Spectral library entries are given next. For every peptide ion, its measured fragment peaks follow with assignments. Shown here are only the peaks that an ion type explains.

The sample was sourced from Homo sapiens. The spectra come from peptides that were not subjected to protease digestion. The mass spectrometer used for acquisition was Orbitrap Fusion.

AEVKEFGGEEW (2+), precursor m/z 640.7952
102.055[47] immonium E
120.081[13] immonium F
159.092[61] immonium W
173.092[49] a2
201.087[58] b2
205.097[100] y1
244.093[15] int(GGE)
316.130[83] y2-H2O
502.194[17] y4-H2O
539.282[25] b5-H2O
557.295[30] b5
704.368[15] b6
818.402[17] b8
929.435[12] b9-H2O
947.448[33] b9
981.432[27] y8
1076.492[29] b10
1080.497[26] y9
Match confidence: 99%

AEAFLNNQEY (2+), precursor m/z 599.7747
102.055[23] immonium E
120.081[18] immonium F
136.076[52] immonium Y
173.093[50] a2
182.082[71] y1
191.119[11] int(AF-CO)
201.088[100] b2
219.113[15] int(AF)
228.135[7] int(LN)
229.094[14] int(NN)
243.110[15] int(NQ)
258.109[10] int(QE)
261.160[8] int(FL)
272.125[75] b3
293.114[32] y2-H2O
332.197[10] int(AFL)
348.156[9] int(EAF)
357.152[16] int(NNQ)
372.151[10] int(NQE)
391.199[22] a4
419.194[25] b4
421.173[11] y3-H2O
486.196[11] int(NNQE)
504.284[9] a5
532.279[8] b5
Match confidence: 99%

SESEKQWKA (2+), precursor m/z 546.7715
159.092[7] immonium W
189.087[100] a2
217.082[60] b2
218.150[21] y2
286.104[7] b3-H2O
304.115[9] b3
315.146[9] int(QW)
315.182[10] int(WK)
345.177[12] int(SEK)
404.230[12] y3
415.147[7] b4-H2O
443.240[11] int(KQW)
473.237[35] int(SEKQ)
514.278[7] y4-H2O
515.263[8] y4-NH3
532.292[8] y4
571.337[17] int(KQWK)
660.384[27] y5
671.300[24] b6-H2O
689.311[28] b6
789.426[10] y6
875.391[16] b7
876.461[96] y7
987.492[7] y8-H2O
1092.532[45] prec
Match confidence: 99%

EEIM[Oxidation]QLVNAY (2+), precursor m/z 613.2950
102.055[27] a1
136.076[87] immonium Y
182.082[100] y1
253.119[16] y2
259.092[20] b2
389.186[72] int(IM[Oxidation]Q)
501.203[69] b4-H2O
518.228[45] int(EIM[Oxidation]Q)
629.260[75] b5-H2O
647.273[86] b5
742.344[52] b6-H2O
760.358[62] b6
795.431[23] b7-CH4SO
Match confidence: 99%